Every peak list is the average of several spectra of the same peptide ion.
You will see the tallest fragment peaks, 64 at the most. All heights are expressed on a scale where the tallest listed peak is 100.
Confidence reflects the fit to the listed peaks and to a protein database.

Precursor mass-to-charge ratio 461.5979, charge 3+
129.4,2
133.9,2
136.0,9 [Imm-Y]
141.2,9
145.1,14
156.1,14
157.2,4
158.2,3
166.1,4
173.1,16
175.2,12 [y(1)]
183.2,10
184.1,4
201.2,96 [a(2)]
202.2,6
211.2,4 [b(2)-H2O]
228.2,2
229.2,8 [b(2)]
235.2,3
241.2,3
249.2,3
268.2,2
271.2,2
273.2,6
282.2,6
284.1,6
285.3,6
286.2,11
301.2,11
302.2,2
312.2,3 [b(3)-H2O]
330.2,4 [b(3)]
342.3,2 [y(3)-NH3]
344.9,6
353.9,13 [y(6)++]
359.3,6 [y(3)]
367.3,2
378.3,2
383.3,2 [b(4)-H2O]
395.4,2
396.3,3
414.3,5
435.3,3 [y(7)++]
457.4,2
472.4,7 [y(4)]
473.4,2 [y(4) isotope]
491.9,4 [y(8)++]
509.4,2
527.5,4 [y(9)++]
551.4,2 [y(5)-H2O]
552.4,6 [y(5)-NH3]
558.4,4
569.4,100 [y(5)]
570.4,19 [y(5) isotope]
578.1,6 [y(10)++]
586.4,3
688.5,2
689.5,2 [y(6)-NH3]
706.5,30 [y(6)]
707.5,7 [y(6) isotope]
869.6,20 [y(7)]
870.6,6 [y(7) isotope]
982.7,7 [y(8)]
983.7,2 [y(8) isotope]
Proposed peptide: DITALYHPLALR (prob. 99%)
Elemental formula: C64H103N17O17 | Residues whose order the peaks leave open: D1-I2, A10-L11

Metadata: Organism: Zea mays. The data were collected using HCD fragmentation. MS2 resolution: low (0.5 m/z tolerance).